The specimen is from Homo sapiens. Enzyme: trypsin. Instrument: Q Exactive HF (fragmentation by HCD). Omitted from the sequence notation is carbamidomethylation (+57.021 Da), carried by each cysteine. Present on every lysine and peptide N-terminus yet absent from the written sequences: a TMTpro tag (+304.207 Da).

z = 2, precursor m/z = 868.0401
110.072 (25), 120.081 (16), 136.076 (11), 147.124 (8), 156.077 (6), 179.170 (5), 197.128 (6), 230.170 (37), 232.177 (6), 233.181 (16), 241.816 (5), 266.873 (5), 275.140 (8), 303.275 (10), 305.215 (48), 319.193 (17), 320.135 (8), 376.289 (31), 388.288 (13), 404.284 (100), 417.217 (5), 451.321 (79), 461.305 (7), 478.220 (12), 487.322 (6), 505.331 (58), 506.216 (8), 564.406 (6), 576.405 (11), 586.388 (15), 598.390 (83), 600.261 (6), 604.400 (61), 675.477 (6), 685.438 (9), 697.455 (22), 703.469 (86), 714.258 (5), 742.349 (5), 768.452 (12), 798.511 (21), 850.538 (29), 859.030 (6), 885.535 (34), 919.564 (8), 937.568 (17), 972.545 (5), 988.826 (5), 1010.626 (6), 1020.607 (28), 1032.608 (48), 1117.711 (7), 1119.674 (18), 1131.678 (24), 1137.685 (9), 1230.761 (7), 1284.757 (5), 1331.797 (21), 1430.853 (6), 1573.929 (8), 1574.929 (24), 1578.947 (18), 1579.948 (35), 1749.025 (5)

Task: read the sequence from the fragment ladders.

A precursor at m/z 868.0401 with charge 2+ means a neutral mass of 1734.066 Da.

y series, reading in from the C-terminus, initial value water plus a proton (19.018):
y1 451.321: +432.303 = K(+304.21)
y2 598.390: +147.069 = F
y3 697.455: +99.065 = V
y4 798.511: +101.056 = T
y5 885.535: +87.024 = S
y6 1032.608: +147.073 = F
y7 1131.678: +99.070 = V
y9 1331.797: +200.119 = a mass that would fit L/I + S, or T + V
End of the y ladder to MH+: 403.28 = V with the terminal +304.21

b ladder, starting at 1.007 for a proton, read from the N-terminus:
b1 404.284: +403.277 = V with the terminal +304.21
b2 505.331: +101.047 = T
b3 604.400: +99.069 = V
b4 703.469: +99.069 = V
b5 850.538: +147.069 = F
b6 937.568: +87.030 = S
b8 1137.685: +200.117 = a mass that would fit L/I + S, or T + V
b9 1284.757: +147.072 = F
How far from the last b ion to MH+ minus water? 432.31 = K(+304.21)

VTVVFSTVFK is the matched peptide, and its calculated mass is 1734.058 Da.

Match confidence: almost certain
Peak identities: 120.081 is imm(F), 305.215 is cleaved tag, 376.289 is a(1), 404.284 is b(1), 451.321 is y(1), 487.322 is b(2)-H2O, 505.331 is b(2), 576.405 is a(3), 586.388 is b(3)-H2O, 598.390 is y(2), 604.400 is b(3), 675.477 is a(4), 697.455 is y(3), 703.469 is b(4), 798.511 is y(4), 850.538 is b(5), 859.030 is precursor-H2O²⁺, 885.535 is y(5), 919.564 is b(6)-H2O, 937.568 is b(6), 1020.607 is b(7)-H2O, 1032.608 is y(6), 1119.674 is b(8)-H2O, 1131.678 is y(7), 1137.685 is b(8), 1284.757 is b(9), 1331.797 is y(9)